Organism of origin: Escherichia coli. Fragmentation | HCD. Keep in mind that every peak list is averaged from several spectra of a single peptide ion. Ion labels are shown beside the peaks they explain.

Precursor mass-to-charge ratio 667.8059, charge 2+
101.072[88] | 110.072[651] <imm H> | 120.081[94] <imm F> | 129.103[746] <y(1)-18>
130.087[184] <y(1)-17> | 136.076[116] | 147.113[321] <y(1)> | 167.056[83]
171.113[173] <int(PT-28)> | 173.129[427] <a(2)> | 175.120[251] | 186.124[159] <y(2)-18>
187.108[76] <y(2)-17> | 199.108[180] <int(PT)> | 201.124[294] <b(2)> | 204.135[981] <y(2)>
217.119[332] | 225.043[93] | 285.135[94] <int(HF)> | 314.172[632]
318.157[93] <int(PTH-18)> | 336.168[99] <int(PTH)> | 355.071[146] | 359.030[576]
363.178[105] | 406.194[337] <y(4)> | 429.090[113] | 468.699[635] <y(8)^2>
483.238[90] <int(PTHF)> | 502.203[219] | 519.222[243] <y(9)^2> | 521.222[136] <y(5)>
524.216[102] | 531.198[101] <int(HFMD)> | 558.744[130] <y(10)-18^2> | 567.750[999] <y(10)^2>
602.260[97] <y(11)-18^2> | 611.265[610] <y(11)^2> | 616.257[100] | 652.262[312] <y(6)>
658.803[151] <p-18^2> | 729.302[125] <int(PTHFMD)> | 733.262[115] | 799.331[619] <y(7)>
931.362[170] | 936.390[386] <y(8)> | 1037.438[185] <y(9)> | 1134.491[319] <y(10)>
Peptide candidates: {"ISPTHFMDSDGK": "99%"}
Modified residues: none
Formula: C57H87N15O20S
Monoisotopic mass: 1333.5973 Da
Protein match: Periplasmic nitrate reductase, electron transfer subunit (napB, P0ABL3)
Location: 100-111
Stretches of unproven order: S9-D10